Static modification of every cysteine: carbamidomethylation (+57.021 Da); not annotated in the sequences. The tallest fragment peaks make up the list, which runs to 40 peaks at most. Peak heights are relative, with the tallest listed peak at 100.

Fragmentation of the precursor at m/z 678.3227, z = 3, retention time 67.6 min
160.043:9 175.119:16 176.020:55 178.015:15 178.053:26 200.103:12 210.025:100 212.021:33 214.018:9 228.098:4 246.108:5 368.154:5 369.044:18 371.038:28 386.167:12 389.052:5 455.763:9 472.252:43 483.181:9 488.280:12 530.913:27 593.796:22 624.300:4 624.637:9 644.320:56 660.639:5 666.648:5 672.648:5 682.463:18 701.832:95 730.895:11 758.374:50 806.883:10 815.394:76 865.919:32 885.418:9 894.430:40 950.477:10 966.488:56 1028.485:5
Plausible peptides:
  SGTGTNLDTGADSPRDALER (0.99)
Mods: none; Backbone bonds with an ion: 10 of 19; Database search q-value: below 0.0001; Protein: Heme/hemoglobin uptake outer membrane receptor PhuR (phuR, Q9HV88); Residues: 399-418; Protein's organism: Pseudomonas aeruginosa; Precursor neutral mass: 2031.946 Da; Stretches of unproven order: S1-T3, G10-D12, S13-D16, A17-E19
Fragment matches:
160.043 9 ?
175.119 16 y1
176.020 55 ?
178.015 15 ?
178.053 26 ?
200.103 12 ?
210.025 100 ?
212.021 33 ?
214.018 9 ?
228.098 4 b3-H2O
246.108 5 b3
368.154 5 ?
369.044 18 ?
371.038 28 ?
386.167 12 b5-H2O
389.052 5 ?
455.763 9 ?
472.252 43 y8^2
483.181 9 ?
488.280 12 y4
530.913 27 ?
593.796 22 y11^2
624.300 4 ?
624.637 9 ?
644.320 56 y12^2
660.639 5 ?
666.648 5 ?
672.648 5 parent-NH3^3
682.463 18 ?
701.832 95 y13^2
730.895 11 ?
758.374 50 y14^2
806.883 10 y15-NH3^2
815.394 76 y15^2
865.919 32 y16^2
885.418 9 y17-H2O^2
894.430 40 y17^2
950.477 10 ?
966.488 56 ?
1028.485 5 ?

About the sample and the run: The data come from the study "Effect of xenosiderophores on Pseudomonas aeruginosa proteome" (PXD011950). Organism(s): Pseudomonas aeruginosa PAO1. Recorded for this sample: strain: PAO1; material: cell lysate; medium: iron-starvation medium. For digestion, trypsin was used. The instrument was Q Exactive.